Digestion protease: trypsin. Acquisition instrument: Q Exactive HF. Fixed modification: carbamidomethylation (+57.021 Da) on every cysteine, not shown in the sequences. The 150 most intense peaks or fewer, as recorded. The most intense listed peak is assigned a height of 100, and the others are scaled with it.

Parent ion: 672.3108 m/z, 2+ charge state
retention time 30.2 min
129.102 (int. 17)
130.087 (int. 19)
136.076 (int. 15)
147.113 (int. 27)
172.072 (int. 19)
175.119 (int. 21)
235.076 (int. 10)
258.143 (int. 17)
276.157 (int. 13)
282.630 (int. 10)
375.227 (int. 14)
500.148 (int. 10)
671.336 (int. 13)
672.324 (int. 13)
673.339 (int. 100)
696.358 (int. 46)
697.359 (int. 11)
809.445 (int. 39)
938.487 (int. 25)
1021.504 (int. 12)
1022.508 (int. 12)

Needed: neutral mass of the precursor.
(m/z − 1.00728) × 2 = 1342.607 Da.

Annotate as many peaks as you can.
mz,ion
696.358,y6
809.445,y7
147.113,y1
938.487,y8
172.072,b2
130.087,y1-NH3
129.102,y1-H2O
258.143,y2-H2O
136.076,Y immonium
375.227,y3
276.157,y2
697.359,y6 isotope
235.076,internal SM[Oxidation]

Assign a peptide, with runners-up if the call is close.
GNSM[Oxidation]EIGTYVEK 0.99

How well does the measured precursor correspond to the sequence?
From the calculated m/z, 672.3110, an error of -0.3 ppm follows.

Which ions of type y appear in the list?
y1, y2, y3, y6, y7 and y8.